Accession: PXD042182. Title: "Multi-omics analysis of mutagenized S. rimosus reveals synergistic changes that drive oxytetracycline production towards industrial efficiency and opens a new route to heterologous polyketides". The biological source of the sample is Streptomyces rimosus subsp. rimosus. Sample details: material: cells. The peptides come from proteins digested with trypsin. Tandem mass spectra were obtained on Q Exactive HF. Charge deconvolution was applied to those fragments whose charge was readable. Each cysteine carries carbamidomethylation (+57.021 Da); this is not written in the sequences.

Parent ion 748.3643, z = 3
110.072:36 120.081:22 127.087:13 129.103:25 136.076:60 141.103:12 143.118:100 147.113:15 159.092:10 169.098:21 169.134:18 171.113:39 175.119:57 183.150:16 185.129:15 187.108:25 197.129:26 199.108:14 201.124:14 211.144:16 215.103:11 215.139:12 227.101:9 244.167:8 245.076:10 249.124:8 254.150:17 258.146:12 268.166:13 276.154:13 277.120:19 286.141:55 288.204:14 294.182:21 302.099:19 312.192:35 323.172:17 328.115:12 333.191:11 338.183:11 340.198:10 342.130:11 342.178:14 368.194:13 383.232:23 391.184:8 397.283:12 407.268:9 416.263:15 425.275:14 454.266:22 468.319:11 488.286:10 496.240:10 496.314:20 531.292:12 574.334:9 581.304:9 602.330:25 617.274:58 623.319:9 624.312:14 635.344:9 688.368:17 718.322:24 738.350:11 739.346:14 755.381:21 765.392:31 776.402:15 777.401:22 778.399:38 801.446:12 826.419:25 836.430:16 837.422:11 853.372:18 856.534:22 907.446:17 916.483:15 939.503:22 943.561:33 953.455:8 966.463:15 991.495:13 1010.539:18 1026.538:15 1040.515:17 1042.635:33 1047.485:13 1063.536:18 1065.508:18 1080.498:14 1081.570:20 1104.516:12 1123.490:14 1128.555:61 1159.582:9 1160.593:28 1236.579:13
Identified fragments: 110.072 (imm(H)); 129.103 (y1-H2O); 136.076 (imm(Y)); 143.118 (a2); 147.113 (y1); 171.113 (b2); 258.146 (a3); 276.154 (y2); 286.141 (b3); 338.183 (internal-VTH); 342.130 (internal-PED); 391.184 (y3); 496.240 (b5-H2O); 617.274 (y5); 718.322 (y6); 1123.490 (y9); 1236.579 (y10)
Possible sequences:
  GIDVEGVTHVINYQTPEDEK, 0.90
Chemical formula: C97H151N25O36 | Calculated mass: 2242.0754 Da | Precursor mass error: -1.9 ppm | Explained intensity: 26% | Taxon: Streptomyces rimosus